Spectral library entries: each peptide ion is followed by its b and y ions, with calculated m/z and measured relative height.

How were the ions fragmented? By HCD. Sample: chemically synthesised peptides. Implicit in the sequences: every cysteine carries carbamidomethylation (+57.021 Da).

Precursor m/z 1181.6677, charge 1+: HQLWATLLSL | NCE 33
mass_to_charge 266.12; y 1.00; annotation b2
mass_to_charge 379.21; y 0.67; annotation b3
mass_to_charge 565.29; y 0.32; annotation b4
mass_to_charge 636.33; y 0.41; annotation b5
mass_to_charge 737.37; y 0.28; annotation b6
mass_to_charge 850.46; y 0.35; annotation b7
mass_to_charge 963.54; y 0.20; annotation b8

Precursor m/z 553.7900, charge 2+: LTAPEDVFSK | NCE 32
mass_to_charge 147.11; y 0.03; annotation y1
mass_to_charge 215.14; y 0.22; annotation b2
mass_to_charge 234.14; y 0.06; annotation y2
mass_to_charge 381.21; y 0.16; annotation y3
mass_to_charge 411.21; y 1.00; annotation y7++
mass_to_charge 446.72; y 0.14; annotation y8++
mass_to_charge 480.28; y 0.10; annotation y4
mass_to_charge 595.31; y 0.12; annotation y5
mass_to_charge 724.35; y 0.15; annotation y6
mass_to_charge 821.40; y 0.89; annotation y7
mass_to_charge 892.44; y 0.50; annotation y8
mass_to_charge 993.49; y 0.17; annotation y9

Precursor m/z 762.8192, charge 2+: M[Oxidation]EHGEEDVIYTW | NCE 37
mass_to_charge 205.10; y 0.62; annotation y1
mass_to_charge 306.14; y 0.67; annotation y2
mass_to_charge 414.14; y 0.17; annotation b3
mass_to_charge 422.64; y 0.05; annotation b7++
mass_to_charge 469.21; y 0.03; annotation y3
mass_to_charge 471.17; y 0.05; annotation b4
mass_to_charge 600.21; y 0.15; annotation b5
mass_to_charge 729.25; y 0.12; annotation b6
mass_to_charge 844.28; y 0.87; annotation b7
mass_to_charge 943.35; y 1.00; annotation b8
mass_to_charge 1056.43; y 0.43; annotation b9

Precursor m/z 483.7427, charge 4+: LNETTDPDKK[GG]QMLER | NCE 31
mass_to_charge 175.12; y 0.08; annotation y1
mass_to_charge 228.13; y 0.13; annotation b2
mass_to_charge 304.16; y 0.08; annotation y2
mass_to_charge 357.18; y 0.05; annotation b3
mass_to_charge 417.25; y 0.18; annotation y3
mass_to_charge 420.22; y 0.66; annotation y9+++
mass_to_charge 458.22; y 0.04; annotation b4
mass_to_charge 458.57; y 0.01; annotation y10+++
mass_to_charge 459.74; y 0.01; annotation y6++
mass_to_charge 523.79; y 0.14; annotation y7++
mass_to_charge 548.29; y 0.16; annotation y4
mass_to_charge 581.31; y 0.20; annotation y8++
mass_to_charge 629.83; y 1.00; annotation y9++
mass_to_charge 676.34; y 0.10; annotation y5
mass_to_charge 687.35; y 0.16; annotation y10++
mass_to_charge 737.87; y 0.17; annotation y11++
mass_to_charge 788.39; y 0.23; annotation y12++
mass_to_charge 852.91; y 0.03; annotation y13++
mass_to_charge 918.48; y 0.06; annotation y6
mass_to_charge 1046.58; y 0.01; annotation y7
mass_to_charge 1161.60; y 0.01; annotation y8

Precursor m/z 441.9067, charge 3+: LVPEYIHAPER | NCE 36
mass_to_charge 175.12; y 0.38; annotation y1
mass_to_charge 201.11; y 0.04; annotation y3++
mass_to_charge 213.16; y 0.15; annotation b2
mass_to_charge 304.16; y 0.04; annotation y2
mass_to_charge 305.16; y 0.40; annotation y5++
mass_to_charge 361.70; y 0.06; annotation y6++
mass_to_charge 401.21; y 0.71; annotation y3
mass_to_charge 443.23; y 0.05; annotation y7++
mass_to_charge 472.25; y 0.78; annotation y4
mass_to_charge 507.75; y 0.05; annotation y8++
mass_to_charge 556.28; y 0.05; annotation y9++
mass_to_charge 609.31; y 1.00; annotation y5
mass_to_charge 722.39; y 0.30; annotation y6
mass_to_charge 885.46; y 0.33; annotation y7
mass_to_charge 1014.50; y 0.18; annotation y8

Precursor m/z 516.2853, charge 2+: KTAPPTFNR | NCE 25
mass_to_charge 175.12; y 0.08; annotation y1
mass_to_charge 230.15; y 0.16; annotation b2
mass_to_charge 301.19; y 0.24; annotation b3
mass_to_charge 366.20; y 0.48; annotation y6++
mass_to_charge 398.24; y 0.02; annotation b4
mass_to_charge 401.71; y 0.08; annotation y7++
mass_to_charge 634.33; y 0.23; annotation y5
mass_to_charge 731.38; y 1.00; annotation y6
mass_to_charge 802.42; y 0.75; annotation y7
mass_to_charge 903.47; y 0.93; annotation y8

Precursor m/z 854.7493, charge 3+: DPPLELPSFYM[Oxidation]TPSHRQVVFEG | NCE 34
mass_to_charge 205.08; y 0.06; annotation y2
mass_to_charge 213.09; y 1.00; annotation b2
mass_to_charge 310.14; y 0.77; annotation b3
mass_to_charge 352.15; y 0.13; annotation y3
mass_to_charge 423.22; y 0.29; annotation b4
mass_to_charge 451.22; y 0.01; annotation y4
mass_to_charge 552.27; y 0.33; annotation b5
mass_to_charge 628.82; y 0.02; annotation y11++
mass_to_charge 665.35; y 0.38; annotation b6
mass_to_charge 678.35; y 0.08; annotation y6
mass_to_charge 702.34; y 0.03; annotation y12++
mass_to_charge 783.87; y 0.04; annotation y13++
mass_to_charge 834.45; y 0.13; annotation y7
mass_to_charge 857.41; y 0.04; annotation y14++
mass_to_charge 900.92; y 0.04; annotation y15++
mass_to_charge 949.45; y 0.47; annotation y16++
mass_to_charge 971.51; y 0.06; annotation y8
mass_to_charge 996.50; y 0.02; annotation b9
mass_to_charge 1005.99; y 0.12; annotation y17++
mass_to_charge 1006.98; y 0.06; annotation b17++
mass_to_charge 1058.54; y 0.06; annotation y9
mass_to_charge 1070.51; y 0.07; annotation y18++
mass_to_charge 1127.05; y 0.03; annotation y19++
mass_to_charge 1155.59; y 0.42; annotation y10
mass_to_charge 1175.58; y 0.12; annotation y20++
mass_to_charge 1256.64; y 0.12; annotation y11
mass_to_charge 1403.67; y 0.02; annotation y12